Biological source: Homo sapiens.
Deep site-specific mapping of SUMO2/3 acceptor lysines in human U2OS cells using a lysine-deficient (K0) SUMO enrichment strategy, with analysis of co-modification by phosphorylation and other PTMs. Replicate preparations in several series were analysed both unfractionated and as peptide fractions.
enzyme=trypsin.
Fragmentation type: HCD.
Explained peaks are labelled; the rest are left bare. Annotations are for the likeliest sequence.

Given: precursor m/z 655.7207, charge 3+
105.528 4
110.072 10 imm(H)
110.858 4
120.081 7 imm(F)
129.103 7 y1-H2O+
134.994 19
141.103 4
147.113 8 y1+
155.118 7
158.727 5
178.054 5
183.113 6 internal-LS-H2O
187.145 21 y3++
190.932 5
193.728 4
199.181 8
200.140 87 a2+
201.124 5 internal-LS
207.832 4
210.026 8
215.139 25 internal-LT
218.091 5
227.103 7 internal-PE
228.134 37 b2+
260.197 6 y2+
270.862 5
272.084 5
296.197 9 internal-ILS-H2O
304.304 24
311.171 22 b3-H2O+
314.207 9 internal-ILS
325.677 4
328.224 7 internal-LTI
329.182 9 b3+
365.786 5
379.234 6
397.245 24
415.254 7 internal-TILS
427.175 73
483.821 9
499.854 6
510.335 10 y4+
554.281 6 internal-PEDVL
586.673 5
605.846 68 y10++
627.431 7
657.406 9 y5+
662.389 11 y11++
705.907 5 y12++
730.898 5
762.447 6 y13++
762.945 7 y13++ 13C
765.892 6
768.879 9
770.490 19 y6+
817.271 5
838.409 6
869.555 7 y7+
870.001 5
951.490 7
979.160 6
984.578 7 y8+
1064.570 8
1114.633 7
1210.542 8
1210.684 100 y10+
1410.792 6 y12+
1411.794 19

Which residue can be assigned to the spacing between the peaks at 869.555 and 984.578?
The spacing of 115.023 matches aspartate (D), whose residue mass is 115.027.

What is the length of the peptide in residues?
It has 17 residues.

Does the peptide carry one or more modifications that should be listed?
No.

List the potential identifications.
NLTILSLPEDVLFHILK [almost certain, 99%]

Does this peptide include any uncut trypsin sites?
There are none.